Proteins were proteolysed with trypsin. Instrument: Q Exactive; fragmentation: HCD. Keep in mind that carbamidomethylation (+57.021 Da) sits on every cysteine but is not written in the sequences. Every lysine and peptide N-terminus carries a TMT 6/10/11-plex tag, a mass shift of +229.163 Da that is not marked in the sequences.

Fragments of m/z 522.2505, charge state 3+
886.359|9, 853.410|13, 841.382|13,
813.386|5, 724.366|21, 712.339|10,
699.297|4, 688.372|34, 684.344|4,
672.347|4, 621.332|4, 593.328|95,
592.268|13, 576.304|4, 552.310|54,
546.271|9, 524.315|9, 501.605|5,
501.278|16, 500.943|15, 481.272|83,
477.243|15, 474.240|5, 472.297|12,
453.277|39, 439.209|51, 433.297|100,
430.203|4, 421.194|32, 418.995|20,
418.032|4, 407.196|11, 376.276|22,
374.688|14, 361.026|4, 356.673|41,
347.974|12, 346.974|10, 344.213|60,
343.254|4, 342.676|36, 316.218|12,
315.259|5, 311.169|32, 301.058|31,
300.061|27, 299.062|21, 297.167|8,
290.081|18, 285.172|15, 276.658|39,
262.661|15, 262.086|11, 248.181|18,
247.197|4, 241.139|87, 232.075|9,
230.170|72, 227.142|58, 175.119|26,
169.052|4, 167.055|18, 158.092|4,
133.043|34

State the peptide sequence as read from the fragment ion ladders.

The precursor m/z of 522.2505 at charge 3+ translates to a neutral mass of 1563.730 Da.

y ions in order from the C-terminus, measured from water plus a proton (19.018):
y1 376.276: +357.258 = K(+229.16)
y2 433.297: +57.021 = G
y3 593.328: +160.031 = C(+57.02)
y4 724.366: +131.038 = M
y5 853.410: +129.044 = E
The gap from the last y ion to the whole peptide (MH+) is 711.33, which corresponds to a gap that this step does not resolve

The b ladder begins at 1.007 (a proton) and is read from the N-terminus:
b1 344.213: +343.206 = N with the terminal +229.16
b2 481.272: +137.059 = H
b3 552.310: +71.038 = A
b4 712.339: +160.029 = C(+57.02)
b5 841.382: +129.043 = E

Calculated mass 1563.736 Da; matched peptide NHACEMCGK.

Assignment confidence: high
Peak identities: 133.043 = immonium C(cam) | 230.170 = cleaved tag | 232.075 = int(AC) | 241.139 = b2^2 | 262.086 = int(CE-CO) | 276.658 = b3^2 | 290.081 = int(CE) | 297.167 = y3^2 | 316.218 = a1 | 344.213 = b1 | 356.673 = b4^2 | 376.276 = y1 | 421.194 = b5^2 | 433.297 = y2 | 453.277 = a2 | 481.272 = b2 | 524.315 = a3 | 552.310 = b3 | 576.304 = y3-NH3 | 593.328 = y3 | 684.344 = a4 | 712.339 = b4 | 724.366 = y4 | 813.386 = a5 | 841.382 = b5 | 853.410 = y5